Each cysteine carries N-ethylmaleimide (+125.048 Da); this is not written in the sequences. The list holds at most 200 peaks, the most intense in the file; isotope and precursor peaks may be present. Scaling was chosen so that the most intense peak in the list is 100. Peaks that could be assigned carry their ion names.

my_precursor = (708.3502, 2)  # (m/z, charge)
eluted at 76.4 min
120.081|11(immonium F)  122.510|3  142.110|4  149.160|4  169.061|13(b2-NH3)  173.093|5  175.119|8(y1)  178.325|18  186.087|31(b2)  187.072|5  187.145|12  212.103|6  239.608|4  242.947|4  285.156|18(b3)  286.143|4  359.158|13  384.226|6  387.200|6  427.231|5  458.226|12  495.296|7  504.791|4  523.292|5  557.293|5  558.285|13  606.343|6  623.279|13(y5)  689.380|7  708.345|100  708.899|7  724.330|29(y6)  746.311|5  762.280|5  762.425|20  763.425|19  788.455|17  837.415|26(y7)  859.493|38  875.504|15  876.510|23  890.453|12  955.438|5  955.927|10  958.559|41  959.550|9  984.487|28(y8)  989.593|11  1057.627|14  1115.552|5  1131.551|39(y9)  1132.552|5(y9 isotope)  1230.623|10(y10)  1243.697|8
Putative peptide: GQVFFITGEFDR, probability 0.99
Theoretical neutral mass: 1414.6881 Da
Matched intensity: 31%
Precursor neutral mass: 1414.686 Da
Order not shown by the fragments: G1-Q2, G8-D11

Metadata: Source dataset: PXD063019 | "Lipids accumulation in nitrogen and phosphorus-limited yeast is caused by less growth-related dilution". The study covers Yarrowia lipolytica and Rhodotorula toruloides. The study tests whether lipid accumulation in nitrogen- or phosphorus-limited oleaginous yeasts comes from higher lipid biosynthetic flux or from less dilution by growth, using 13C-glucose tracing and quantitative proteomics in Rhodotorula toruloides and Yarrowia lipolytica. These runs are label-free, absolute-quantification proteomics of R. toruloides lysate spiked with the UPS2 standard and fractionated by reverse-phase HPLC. Sample details: strain: IFO0880; material: cells; method: label-free data-dependent acquisition, Orbitrap Fusion Lumos. The proteins were cleaved with trypsin. Peptide fragmentation: HCD.